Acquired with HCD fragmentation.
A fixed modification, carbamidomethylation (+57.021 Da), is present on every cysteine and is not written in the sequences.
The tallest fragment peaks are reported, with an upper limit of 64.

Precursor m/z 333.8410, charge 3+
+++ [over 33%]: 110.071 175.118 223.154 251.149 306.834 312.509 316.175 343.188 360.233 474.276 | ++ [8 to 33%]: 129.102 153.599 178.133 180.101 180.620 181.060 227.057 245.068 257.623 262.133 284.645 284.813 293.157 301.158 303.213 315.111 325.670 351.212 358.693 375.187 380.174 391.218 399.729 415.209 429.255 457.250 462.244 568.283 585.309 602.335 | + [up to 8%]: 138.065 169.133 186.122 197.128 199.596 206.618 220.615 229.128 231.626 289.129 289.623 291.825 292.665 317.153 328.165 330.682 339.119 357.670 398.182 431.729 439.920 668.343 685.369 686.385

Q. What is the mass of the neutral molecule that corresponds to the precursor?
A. Mass (neutral) 998.501 Da, computed as (m/z − 1.00728) × 3.

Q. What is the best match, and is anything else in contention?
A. HLM(ox)QNGKR 99%

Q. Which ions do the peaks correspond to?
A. immonium H at 110.07; y1 at 175.12; y3++ at 180.62; int(GK) at 186.12; b3++ at 199.60; a2 at 223.15; y4-NH3++ at 229.13; b2 at 251.15; y5-NH3++ at 293.16; y2 at 303.21; prec-CH4SO+++ at 312.51; prec-NH3+++ at 328.17; y6-CH4SO++ at 343.19; y3 at 360.23; y6++ at 375.19; b3-H2O at 380.17; b3 at 398.18; y7-CH4SO++ at 399.73; y7++ at 431.73; y4-NH3 at 457.25; b4-CH4SO at 462.24; y4 at 474.28; y5-NH3 at 585.31; y5 at 602.34; y6-CH4SO at 685.37

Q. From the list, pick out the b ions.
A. b2 and b3.

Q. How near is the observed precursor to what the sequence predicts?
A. Using the theoretical m/z of 333.8433, one obtains an error of -6.8 ppm.